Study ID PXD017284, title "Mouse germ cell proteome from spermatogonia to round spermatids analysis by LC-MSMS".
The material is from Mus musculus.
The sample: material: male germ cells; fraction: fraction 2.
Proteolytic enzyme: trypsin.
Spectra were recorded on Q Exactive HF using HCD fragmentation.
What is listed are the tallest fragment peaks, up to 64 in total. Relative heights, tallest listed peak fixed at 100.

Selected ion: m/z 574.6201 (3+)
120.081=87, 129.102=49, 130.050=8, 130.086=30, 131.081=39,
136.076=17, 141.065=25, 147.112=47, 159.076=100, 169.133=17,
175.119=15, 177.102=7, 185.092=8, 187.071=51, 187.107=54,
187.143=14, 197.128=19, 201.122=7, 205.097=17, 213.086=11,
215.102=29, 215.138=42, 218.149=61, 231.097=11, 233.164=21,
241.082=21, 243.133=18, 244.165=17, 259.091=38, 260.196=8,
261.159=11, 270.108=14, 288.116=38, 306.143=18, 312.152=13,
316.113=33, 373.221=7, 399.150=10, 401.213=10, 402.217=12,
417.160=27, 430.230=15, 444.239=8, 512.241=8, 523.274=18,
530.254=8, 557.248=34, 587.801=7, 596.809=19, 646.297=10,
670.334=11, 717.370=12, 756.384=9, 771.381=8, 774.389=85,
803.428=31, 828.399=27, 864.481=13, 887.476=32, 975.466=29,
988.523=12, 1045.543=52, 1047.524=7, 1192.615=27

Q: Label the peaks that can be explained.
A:
Imm-F	120.081
y1-H2O+	129.102
y1-NH3+	130.086
a2+	131.081
b2-H2O+	141.065
y1+	147.112
b2+	159.076
int FG-CO	177.102
int PN[Deamidated]-CO	185.092
int GE	187.071
int TI-CO	187.143
int TI-H2O	197.128
y2-NH3+	201.122
int FG	205.097
int PN[Deamidated]	213.086
int TI	215.138
y2+	218.149
int EE-CO	231.097
int IF-CO	233.164
int EE-H2O	241.082
int EI	243.133
int EE	259.091
int IF	261.159
b3-H2O+	270.108
b3+	288.116
int FGT	306.143
int GEE	316.113
b4-H2O+	399.150
b4+	417.160
y4+	430.230
y8++	444.239
b5-H2O+	512.241
y10++	523.274
y11-H2O++	587.801
y11++	596.809
y6+	717.370
y7+	774.389
y8+	887.476
y9+	988.523
y10+	1045.543
y11+	1192.615

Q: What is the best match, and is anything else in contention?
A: TGEEIFGTIGMRPN[Deamidated]AK
Probability: 98%